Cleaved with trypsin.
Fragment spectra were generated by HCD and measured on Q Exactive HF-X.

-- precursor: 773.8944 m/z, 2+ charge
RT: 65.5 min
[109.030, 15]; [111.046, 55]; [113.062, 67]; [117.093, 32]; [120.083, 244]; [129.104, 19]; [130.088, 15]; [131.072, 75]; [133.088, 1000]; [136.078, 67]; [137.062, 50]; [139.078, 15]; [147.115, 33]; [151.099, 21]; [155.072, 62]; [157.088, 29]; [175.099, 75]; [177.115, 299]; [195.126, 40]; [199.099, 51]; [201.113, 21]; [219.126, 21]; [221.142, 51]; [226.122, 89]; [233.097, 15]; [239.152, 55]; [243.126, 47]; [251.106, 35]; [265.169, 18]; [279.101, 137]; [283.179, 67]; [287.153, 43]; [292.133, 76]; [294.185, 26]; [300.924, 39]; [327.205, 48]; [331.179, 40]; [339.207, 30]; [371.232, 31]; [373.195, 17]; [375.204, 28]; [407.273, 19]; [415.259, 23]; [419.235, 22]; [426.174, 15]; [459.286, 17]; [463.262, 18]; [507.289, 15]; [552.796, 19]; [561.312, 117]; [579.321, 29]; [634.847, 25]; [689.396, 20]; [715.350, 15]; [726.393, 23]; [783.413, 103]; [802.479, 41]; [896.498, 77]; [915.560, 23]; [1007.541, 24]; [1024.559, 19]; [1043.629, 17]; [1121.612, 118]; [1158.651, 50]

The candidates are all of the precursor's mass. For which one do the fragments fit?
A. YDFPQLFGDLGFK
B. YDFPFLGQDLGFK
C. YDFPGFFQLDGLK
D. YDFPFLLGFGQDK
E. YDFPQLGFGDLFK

Pick E, YDFPQLGFGDLFK. The counts of b and y ions that match are 11 for A, 9 for B, 7 for C, 7 for D and 13 for E.

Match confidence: 99%
Peaks accounted for: 120.083 immonium F, 129.104 y1-H2O, 130.088 y1-NH3, 136.078 immonium Y, 147.115 y1, 251.106 a2, 279.101 b2, 294.185 y2, 339.207 internal PQL, 373.195 internal FPQ, 407.273 y3, 426.174 b3, 552.796 y10-NH3++, 561.312 y10++, 579.321 y5, 634.847 y11++, 726.393 y6, 783.413 y7, 896.498 y8, 1007.541 y9-NH3, 1024.559 y9, 1121.612 y10